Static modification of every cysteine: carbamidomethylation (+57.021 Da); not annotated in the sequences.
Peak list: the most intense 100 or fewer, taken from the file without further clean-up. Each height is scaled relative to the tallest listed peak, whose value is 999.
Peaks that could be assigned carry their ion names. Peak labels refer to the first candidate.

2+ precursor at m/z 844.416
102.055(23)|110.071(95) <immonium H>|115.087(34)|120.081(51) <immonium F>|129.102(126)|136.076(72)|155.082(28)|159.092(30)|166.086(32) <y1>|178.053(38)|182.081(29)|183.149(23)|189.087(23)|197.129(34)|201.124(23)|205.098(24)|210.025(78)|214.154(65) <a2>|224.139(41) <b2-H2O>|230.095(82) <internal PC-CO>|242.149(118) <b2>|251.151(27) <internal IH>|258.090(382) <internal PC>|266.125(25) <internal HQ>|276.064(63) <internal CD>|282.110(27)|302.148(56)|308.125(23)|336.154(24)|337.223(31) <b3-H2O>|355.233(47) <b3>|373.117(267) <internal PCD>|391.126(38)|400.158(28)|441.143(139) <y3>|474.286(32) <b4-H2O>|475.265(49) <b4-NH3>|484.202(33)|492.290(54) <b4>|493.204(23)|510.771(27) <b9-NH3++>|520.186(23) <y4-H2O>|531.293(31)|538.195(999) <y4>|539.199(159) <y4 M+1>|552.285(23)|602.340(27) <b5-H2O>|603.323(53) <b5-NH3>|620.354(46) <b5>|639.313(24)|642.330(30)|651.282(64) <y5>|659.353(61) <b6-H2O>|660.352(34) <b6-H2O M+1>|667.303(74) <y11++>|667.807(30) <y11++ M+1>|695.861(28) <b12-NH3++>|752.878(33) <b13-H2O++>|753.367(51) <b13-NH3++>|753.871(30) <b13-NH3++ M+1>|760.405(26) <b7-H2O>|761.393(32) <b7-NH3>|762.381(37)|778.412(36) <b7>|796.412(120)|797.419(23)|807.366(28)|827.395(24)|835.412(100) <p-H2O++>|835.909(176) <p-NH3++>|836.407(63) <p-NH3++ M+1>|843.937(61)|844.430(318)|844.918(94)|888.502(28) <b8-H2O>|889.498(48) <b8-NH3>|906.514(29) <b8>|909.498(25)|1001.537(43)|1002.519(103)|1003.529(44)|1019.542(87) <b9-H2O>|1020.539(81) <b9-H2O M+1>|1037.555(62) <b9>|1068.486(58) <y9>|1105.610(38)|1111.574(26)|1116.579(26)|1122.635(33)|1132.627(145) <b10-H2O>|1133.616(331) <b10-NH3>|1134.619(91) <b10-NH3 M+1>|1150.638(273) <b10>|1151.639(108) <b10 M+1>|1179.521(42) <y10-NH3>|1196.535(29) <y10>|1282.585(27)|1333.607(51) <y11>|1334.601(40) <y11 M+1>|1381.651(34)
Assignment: QLIHQGTKMIPCDF
Reliability: 99%
Modifications: only the fixed ones | Molecular formula: C74H118N20O21S2 | Share of listed intensity explained: 72% | Source protein: Glucose-6-phosphate isomerase (GPI, P06744) | Protein positions: 393-406 | Residues the ladder does not order: Q1-L2, G6-T7, C12-D13

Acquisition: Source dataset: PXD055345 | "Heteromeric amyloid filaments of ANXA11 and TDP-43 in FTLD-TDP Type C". The biological source of the sample is Homo sapiens. The sample: material: prefrontal cortex, sarkosyl-insoluble filament extract; clinical group: FTLD-TDP type C; extract: sarkosyl-insoluble, chymotrypsin digest; fraction: 1. enzyme=chymotrypsin. Fragmentation by HCD; spectra measured on Q Exactive Plus.